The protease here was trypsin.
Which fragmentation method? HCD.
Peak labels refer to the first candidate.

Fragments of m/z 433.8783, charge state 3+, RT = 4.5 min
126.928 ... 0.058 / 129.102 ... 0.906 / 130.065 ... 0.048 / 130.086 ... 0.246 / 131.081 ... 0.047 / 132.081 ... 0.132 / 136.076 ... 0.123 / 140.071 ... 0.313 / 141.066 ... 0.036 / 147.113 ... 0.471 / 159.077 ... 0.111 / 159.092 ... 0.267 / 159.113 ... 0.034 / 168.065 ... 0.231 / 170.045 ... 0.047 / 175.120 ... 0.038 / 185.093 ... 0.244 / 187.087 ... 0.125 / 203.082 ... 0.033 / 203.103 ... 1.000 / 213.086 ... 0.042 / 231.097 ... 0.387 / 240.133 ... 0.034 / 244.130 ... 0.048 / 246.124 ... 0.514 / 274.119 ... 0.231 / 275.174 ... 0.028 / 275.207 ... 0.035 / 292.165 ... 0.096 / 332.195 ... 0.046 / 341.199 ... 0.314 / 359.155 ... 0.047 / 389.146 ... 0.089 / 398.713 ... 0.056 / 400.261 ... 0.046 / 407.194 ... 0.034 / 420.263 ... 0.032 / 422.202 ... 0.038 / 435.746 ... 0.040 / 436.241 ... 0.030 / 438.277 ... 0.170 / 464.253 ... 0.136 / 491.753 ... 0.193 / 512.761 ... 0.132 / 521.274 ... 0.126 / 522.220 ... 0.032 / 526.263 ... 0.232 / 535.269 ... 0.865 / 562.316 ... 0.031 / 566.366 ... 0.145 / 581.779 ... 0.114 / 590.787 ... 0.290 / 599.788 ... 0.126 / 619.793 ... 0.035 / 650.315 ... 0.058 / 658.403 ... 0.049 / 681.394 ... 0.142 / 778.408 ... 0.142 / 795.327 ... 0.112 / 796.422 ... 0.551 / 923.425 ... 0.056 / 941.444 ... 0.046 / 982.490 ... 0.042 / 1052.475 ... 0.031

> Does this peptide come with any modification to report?
No, nothing to report.

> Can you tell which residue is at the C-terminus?
The residue is lysine (K).

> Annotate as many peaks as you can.
y1 = 147.113; y2 = 275.207; y3 = 438.277; y4 = 566.366; y5 = 681.394; y5(2+) = 341.199; y6 = 796.422; y6(2+) = 398.713; y7 = 982.490; y7(2+) = 491.753; y8(2+) = 535.269; y9(2+) = 599.788; b2 = 231.097; y1-H2O = 129.102; y1-NH3 = 130.086; y3-H2O = 420.263; y4-NH3(2+) = 275.174; y5-H2O(2+) = 332.195; y6-H2O = 778.408; y8-H2O(2+) = 526.263; y9-H2O(2+) = 590.787; b2-H2O = 213.086; a2 = 203.103; precursor(2+) = 650.315; internal-DK = 244.130; internal-SW-CO = 246.124; internal-SW = 274.119; internal-KY = 292.165; internal-DDK = 359.155; internal-SWD = 389.146; internal-DKY = 407.194; internal-DDKY = 522.220; immonium Y = 136.076; immonium W = 159.092

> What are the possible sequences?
{"TESWDDKYKK": 0.99}